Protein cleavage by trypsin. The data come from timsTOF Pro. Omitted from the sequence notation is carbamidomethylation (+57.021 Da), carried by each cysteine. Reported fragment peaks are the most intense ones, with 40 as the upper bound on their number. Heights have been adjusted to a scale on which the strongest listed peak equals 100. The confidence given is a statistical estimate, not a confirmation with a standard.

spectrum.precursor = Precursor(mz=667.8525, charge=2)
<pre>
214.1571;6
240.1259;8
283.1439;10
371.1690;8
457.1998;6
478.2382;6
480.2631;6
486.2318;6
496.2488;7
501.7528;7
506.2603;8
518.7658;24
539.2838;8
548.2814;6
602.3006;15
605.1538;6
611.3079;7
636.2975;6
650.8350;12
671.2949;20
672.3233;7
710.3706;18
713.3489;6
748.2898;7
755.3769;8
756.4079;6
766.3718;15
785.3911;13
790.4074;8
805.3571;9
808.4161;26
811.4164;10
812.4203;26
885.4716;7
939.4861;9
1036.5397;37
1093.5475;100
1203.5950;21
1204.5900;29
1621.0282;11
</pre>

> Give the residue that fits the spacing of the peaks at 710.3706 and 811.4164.
The two peaks differ by 101.0458; this matches threonine (T), residue mass 101.0477.

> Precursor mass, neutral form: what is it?
Taking the proton mass 1.00728 off the m/z and then multiplying by 2 gives 1333.690 Da.

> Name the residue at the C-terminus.
Lysine, K.

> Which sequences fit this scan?
LQGPQTSAEIYK
Confidence: 98%

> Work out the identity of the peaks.
a(2) = 214.1571; y(9)++ = 518.7658; y(11)-H2O++ = 602.3006; y(11)++ = 611.3079; y(6) = 710.3706; b(8)-NH3 = 766.3718; y(7) = 811.4164; y(8) = 939.4861; y(9) = 1036.5397; y(10) = 1093.5475; y(11)-H2O = 1203.5950; y(11)-NH3 = 1204.5900

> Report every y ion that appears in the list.
y6, y7, y8, y9, y10 and y11.

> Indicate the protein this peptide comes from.
Glycerol-3-phosphate dehydrogenase [NAD(+)] (gpd1c, A0A8D0AR34, Sander lucioperca), residues 300 to 311 (other genes whose proteins hold it: 1).

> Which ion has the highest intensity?
m/z 1093.5475 represents y(10), namely the last 10 residues (GPQTSAEIYK), charge 1+.